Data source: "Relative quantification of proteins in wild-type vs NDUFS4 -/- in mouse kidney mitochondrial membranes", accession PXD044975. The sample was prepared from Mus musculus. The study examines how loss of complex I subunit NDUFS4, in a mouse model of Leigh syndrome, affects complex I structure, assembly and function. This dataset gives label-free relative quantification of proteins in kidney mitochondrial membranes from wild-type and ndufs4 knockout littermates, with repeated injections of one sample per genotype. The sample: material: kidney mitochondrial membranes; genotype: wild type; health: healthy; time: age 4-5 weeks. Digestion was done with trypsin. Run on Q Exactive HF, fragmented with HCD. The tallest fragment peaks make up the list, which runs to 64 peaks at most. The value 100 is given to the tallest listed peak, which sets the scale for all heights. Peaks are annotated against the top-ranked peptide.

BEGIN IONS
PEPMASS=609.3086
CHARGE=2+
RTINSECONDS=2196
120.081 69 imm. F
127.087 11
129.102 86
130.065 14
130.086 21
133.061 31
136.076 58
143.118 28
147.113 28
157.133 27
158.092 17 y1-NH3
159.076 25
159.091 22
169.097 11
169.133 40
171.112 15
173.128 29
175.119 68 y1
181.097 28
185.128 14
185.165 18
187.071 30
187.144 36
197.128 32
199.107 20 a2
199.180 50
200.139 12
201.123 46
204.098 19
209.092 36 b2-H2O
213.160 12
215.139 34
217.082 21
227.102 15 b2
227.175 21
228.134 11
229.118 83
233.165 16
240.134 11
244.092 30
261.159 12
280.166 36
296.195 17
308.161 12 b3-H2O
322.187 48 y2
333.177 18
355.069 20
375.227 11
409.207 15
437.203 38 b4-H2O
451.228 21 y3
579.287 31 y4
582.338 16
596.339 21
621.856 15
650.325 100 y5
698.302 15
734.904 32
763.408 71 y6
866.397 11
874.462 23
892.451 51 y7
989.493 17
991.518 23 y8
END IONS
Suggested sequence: EPVELAQEFR 90%
Mods: none
Chemical formula: C54H84N14O18
Calculated mass: 1216.6088 Da
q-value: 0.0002
Protein match: NADH dehydrogenase [ubiquinone] iron-sulfur protein 3, mitochondrial (Ndufs3, Q9DCT2)
Protein's organism: Mus musculus
Measured neutral mass: 1216.603 Da
Residues whose order the peaks leave open: E1-P2